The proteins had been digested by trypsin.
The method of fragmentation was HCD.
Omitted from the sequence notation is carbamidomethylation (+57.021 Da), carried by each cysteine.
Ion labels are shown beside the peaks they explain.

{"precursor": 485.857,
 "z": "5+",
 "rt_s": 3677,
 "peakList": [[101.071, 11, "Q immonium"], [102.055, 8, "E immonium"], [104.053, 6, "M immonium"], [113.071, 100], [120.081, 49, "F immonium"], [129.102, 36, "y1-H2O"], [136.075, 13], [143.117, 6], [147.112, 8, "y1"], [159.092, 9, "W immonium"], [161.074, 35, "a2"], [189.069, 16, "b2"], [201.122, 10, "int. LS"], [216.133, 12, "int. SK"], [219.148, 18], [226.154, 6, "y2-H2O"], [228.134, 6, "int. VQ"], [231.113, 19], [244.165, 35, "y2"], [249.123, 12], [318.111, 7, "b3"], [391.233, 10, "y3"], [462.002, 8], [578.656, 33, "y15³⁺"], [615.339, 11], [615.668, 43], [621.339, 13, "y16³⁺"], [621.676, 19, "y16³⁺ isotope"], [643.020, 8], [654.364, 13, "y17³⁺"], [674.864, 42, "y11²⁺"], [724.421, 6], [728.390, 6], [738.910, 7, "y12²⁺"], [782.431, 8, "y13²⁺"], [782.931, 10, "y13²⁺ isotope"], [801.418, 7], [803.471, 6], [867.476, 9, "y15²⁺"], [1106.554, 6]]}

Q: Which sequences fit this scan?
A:
1. GMEFVQGLSKPGRPHQWVFPK: 99%

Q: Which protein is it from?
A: E3 ubiquitin-protein ligase RNF213 (RNF213, Q63HN8), residues 4288 to 4308.